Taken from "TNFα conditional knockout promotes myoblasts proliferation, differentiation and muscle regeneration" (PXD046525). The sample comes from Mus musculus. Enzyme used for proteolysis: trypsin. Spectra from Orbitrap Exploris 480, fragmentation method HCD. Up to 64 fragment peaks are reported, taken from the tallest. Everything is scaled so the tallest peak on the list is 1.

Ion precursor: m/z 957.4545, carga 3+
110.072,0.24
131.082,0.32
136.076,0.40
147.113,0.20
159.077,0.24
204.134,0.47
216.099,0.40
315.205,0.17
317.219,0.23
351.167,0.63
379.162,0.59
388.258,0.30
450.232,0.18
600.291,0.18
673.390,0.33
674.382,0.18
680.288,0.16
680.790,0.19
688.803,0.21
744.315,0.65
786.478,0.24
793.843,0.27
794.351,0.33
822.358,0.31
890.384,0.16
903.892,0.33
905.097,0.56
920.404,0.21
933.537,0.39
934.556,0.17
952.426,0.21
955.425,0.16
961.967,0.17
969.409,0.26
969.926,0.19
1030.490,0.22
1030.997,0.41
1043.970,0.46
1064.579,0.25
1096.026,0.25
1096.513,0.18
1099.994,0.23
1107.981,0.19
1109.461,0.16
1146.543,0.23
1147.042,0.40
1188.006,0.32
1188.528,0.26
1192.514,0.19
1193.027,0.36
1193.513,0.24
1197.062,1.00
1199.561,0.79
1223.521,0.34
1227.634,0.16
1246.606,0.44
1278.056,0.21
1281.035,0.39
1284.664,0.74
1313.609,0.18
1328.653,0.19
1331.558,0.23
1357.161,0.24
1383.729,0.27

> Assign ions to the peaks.
mz,ion
110.07,Imm-H
131.08,a(2)
136.08,Imm-Y
147.11,y(1)
159.08,b(2)
204.13,y(2)
216.10,b(3)
317.22,y(3)
351.17,a(4)
379.16,b(4)
388.26,y(4)
673.39,y(7)
680.29,b(13)^2
680.79,b(13)^2 M+1
744.32,b(14)^2
786.48,y(8)
793.84,b(15)^2
794.35,b(15)^2 M+1
822.36,b(16)^2
903.89,b(17)^2
933.54,y(9)
961.97,y(18)^2
969.41,b(18)^2
1030.49,y(19)^2
1031.00,y(19)^2 M+1
1064.58,y(10)
1096.03,y(20)^2
1146.54,y(21)^2
1147.04,y(21)^2 M+1
1188.53,y(22)-NH3^2
1192.51,b(22)^2
1197.06,y(22)^2
1227.63,y(11)
1246.61,y(23)^2
1284.66,y(12)
1383.73,y(13)

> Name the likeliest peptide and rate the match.
SAGYVTTMHC(cam)GGHQVGYMFLGEVALGK
Confidence: 99%

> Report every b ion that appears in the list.
b2, b3, b4, b13, b14, b15, b16, b17, b18 and b22.

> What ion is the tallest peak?
The annotation at m/z 1197.062 is y(22)^2, which stands for the last 22 residues (TTMHCGGHQVGYMFLGEVALGK), charge 2+.

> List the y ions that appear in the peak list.
y1, y2, y3, y4, y7, y8, y9, y10, y11, y12, y13, y18, y19, y20, y21, y22 and y23.

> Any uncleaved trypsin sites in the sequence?
It has none.